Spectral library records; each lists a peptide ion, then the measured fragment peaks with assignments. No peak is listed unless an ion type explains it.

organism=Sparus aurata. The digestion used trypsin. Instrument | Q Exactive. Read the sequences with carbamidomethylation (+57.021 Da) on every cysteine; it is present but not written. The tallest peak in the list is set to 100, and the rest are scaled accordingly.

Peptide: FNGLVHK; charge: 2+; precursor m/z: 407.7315
72.08 : 28 = V immonium
84.08 : 17 = K-NH3 immonium
86.10 : 39 = L/I immonium
87.06 : 5 = N immonium
110.07 : 24 = H immonium
120.08 : 100 = F immonium
129.10 : 15 = y1-H2O
130.09 : 8 = y1-NH3
147.11 : 13 = y1
245.09 : 4 = b2-NH3
266.16 : 7 = y2-H2O
284.17 : 15 = y2
383.24 : 4 = y3
553.34 : 8 = y5
650.36 : 4 = y6-NH3
667.39 : 5 = y6
Assignment confidence: almost certain

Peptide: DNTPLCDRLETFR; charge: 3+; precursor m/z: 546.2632
120.08 : 33 = F immonium
175.12 : 24 = y1
202.08 : 9 = a2
213.05 : 9 = b2-NH3
215.14 : 15 = int(LE-CO)
225.12 : 9 = int(LE-H2O)
230.08 : 28 = b2
243.13 : 9 = int(LE)
411.23 : 11 = y6^2
436.22 : 12 = y10^3
548.76 : 20 = y8^2
605.30 : 26 = y9^2
653.83 : 100 = y10^2
658.30 : 23 = b11^2
704.35 : 16 = y11^2
Assignment confidence: almost certain